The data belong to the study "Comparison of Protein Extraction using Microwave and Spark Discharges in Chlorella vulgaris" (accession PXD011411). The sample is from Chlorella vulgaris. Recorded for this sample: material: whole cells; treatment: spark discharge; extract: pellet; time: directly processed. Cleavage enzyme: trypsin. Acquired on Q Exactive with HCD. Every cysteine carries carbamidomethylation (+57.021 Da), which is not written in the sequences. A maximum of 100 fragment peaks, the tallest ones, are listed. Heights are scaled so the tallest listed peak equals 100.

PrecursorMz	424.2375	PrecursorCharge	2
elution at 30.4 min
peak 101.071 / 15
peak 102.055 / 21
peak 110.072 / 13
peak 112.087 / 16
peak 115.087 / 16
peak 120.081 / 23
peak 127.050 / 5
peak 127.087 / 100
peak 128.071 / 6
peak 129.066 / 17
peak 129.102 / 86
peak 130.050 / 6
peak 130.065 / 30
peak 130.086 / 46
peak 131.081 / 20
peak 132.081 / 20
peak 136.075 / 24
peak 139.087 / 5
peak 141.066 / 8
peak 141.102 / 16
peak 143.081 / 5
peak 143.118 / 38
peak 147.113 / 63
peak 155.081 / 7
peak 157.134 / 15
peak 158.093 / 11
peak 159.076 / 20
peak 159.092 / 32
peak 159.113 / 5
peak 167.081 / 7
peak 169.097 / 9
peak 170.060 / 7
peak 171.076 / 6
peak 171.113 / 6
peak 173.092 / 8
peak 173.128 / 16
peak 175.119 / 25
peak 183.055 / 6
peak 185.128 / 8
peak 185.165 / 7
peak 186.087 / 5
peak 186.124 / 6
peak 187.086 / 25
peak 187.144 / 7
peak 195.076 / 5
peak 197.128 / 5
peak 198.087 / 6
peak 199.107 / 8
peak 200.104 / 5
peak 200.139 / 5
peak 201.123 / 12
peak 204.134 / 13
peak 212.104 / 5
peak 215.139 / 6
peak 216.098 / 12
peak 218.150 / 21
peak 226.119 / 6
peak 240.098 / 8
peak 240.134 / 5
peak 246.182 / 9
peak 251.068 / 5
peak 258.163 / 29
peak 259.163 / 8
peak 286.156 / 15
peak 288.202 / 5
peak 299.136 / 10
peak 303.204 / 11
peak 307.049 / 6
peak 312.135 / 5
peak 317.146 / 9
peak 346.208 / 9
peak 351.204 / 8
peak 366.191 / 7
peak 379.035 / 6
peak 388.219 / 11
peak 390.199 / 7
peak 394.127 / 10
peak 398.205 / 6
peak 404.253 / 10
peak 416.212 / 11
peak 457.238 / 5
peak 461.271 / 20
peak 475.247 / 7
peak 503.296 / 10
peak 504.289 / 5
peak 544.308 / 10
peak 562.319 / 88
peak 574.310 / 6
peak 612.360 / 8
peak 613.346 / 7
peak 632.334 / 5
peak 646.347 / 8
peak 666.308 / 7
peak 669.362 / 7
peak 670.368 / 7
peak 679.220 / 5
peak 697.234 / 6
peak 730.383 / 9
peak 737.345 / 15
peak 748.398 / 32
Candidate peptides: {"VWTGTGVK": "99%"}
Modified residues: none; Formula: C39H62N10O11; Calculated monoisotopic mass: 846.4600 Da; Mass error: +0.6 ppm; Matched intensity: 35%; Backbone bonds with an ion: 7 of 7; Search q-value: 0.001; Protein match: Rieske domain-containing protein (D9Q98_004874, A0A9D4TN97); Protein positions: 28-35; Organism: Chlorella vulgaris; Measured neutral mass: 846.460 Da; Specificity: one end was not made by the enzyme
Interpreted peaks:
ion	m/z
y6	562.319
y1-H2O	129.102
y1	147.113
y1-NH3	130.086
imm(W)	159.092
y7	748.398
a2	258.163
y5	461.271
b2	286.156
internal-GTG	216.098
y3	303.204
y4	404.253
y6-H2O	544.308
y7-H2O	730.383
internal-TGTG	317.146
y2	246.182
y7-NH3²⁺	366.191
internal-GTG-H2O	198.087